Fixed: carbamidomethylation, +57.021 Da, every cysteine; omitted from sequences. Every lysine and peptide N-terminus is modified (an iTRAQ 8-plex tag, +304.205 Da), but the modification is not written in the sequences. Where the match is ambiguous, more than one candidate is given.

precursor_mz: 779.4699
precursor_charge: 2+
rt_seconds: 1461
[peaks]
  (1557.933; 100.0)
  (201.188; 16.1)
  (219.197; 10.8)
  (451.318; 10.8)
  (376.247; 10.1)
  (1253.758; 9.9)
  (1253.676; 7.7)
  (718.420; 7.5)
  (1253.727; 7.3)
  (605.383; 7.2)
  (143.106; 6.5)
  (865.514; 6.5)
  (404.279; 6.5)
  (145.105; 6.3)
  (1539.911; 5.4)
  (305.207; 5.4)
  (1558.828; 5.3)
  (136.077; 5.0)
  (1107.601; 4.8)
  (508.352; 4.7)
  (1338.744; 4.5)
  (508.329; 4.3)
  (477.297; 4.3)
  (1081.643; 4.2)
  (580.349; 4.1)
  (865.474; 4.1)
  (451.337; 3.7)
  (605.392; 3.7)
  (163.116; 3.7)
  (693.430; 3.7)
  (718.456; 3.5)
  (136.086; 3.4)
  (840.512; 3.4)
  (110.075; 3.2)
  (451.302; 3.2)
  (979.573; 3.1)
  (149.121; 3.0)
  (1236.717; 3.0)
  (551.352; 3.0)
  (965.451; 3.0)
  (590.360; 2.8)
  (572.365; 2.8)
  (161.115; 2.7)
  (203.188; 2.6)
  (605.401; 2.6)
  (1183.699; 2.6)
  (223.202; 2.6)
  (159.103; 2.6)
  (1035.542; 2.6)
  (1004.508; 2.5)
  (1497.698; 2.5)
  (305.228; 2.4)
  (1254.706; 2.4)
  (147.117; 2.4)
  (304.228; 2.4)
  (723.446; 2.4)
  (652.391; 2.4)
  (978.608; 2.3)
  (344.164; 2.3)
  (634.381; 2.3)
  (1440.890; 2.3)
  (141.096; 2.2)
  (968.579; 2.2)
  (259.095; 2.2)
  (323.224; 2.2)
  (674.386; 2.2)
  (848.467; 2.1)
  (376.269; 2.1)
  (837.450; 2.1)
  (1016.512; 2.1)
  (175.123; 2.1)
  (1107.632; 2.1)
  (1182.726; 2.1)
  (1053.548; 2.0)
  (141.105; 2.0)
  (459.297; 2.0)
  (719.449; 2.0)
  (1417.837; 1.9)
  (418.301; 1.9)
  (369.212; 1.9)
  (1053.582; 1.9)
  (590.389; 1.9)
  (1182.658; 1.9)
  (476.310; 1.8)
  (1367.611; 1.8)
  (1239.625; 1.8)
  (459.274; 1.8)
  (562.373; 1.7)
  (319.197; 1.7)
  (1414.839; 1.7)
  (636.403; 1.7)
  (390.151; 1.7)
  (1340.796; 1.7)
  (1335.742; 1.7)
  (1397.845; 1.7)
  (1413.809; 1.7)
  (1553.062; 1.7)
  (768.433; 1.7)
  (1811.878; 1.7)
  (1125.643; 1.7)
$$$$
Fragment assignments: 451.318: y1 | 376.247: b1 | 865.514: b5 | 477.297: b2 | 1081.643: y6 | 580.349: y2 | 840.512: y4 | 572.365: b3-H2O | 978.608: b6 | 968.579: y5 | 848.467: b5-NH3 | 1107.632: b7 | 1182.726: y7 | 590.389: b3
Top hit: ATLQFLEK
Probability correct: 90%
PTMs: only the fixed ones | Molecular formula: C58[13C]14H120N16[15N]2O19 | Intensity explained: 13%

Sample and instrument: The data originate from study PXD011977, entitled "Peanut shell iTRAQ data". This one is from Arachis hypogaea. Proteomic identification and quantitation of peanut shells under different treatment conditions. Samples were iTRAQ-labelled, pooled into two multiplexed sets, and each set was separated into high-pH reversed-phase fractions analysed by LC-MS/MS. The protease here was trypsin. The peptides were measured on TripleTOF 5600.